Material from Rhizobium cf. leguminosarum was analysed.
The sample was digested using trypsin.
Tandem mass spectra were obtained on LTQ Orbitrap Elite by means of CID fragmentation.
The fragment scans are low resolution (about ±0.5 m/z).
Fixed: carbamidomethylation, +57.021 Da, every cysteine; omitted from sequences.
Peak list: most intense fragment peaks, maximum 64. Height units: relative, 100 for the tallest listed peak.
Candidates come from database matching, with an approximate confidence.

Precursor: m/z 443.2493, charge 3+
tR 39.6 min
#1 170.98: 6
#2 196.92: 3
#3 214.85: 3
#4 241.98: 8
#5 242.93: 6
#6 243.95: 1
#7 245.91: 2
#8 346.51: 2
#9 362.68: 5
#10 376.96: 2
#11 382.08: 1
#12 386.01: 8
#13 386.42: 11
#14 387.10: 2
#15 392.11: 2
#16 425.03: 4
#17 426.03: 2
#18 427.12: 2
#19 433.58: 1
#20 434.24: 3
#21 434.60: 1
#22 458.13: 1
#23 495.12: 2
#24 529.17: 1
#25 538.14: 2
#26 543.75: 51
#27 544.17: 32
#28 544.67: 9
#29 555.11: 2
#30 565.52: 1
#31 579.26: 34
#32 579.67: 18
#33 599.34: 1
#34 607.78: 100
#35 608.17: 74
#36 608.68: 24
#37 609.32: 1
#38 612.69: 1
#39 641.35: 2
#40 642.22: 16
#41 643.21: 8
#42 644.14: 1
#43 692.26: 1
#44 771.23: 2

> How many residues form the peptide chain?
A total of 13 residues.

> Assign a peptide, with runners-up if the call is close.
IGAPLLAHYSASK
Chance of being right: 99%

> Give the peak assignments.
196.92: y4++; 543.75: y10++; 579.26: y11++; 607.78: y12++; 170.98: b2; 241.98: b3; 434.24: b5-H2O

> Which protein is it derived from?
SDR family oxidoreductase (GR204_25950, A0A6P0BER9, Rhizobium leguminosarum), residues 153 to 165; it is shared, with other genes numbering 11.

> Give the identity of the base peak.
The ion at m/z 607.78 is y12++, corresponding to the last 12 residues (GAPLLAHYSASK), charge 2+.